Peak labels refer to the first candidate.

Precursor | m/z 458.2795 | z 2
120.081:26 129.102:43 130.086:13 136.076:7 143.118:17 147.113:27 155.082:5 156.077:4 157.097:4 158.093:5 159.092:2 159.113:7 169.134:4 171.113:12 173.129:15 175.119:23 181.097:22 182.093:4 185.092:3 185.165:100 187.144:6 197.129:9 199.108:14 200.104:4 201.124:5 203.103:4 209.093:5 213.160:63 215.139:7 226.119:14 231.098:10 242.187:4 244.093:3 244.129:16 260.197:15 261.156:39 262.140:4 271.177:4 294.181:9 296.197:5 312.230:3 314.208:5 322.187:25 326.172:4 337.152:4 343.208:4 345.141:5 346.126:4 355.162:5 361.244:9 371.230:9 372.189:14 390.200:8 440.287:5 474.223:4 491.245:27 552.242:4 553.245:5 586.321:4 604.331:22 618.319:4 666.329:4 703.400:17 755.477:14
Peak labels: 147.113 y1 +K; 261.156 y2 +N; 390.200 y3 +E; 491.245 y4 +T; 604.331 y5 +L; 703.400 y6 +V; 213.160 b2 +VL; 312.230 b3 +V; 129.102 y1-H2O; 130.086 y1-NH3; 244.129 y2-NH3; 372.189 y3-H2O; 474.223 y4-NH3; 586.321 y5-H2O; 185.165 a2; 187.144 internal LT-CO; 197.129 internal LT-H2O; 203.103 internal TE-CO; 215.139 internal LT; 231.098 internal TE; 244.093 internal EN; 296.197 internal VLT-H2O; 314.208 internal VLT; 345.141 internal TEN
Possible identities:
1. VLVLTENK: 0.99
Modifications: none
Elemental formula: C41H74N10O13
Calculated mass: 914.5437 Da
Mass error: +0.8 ppm
Explained intensity: 57%
Backbone bonds with an ion: 6 of 7
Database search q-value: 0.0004
Taxon: Treponema denticola
Precursor neutral mass: 914.544 Da
Stretches of unproven order: V1-L2

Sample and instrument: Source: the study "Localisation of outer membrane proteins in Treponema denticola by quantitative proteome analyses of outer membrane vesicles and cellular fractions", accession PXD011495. Organism of origin: Treponema denticola ATCC 35405. Sample conditions: strain: ATCC 35405. Digestion of the proteins employed trypsin. Mass spectrometer Q Exactive, fragmentation HCD.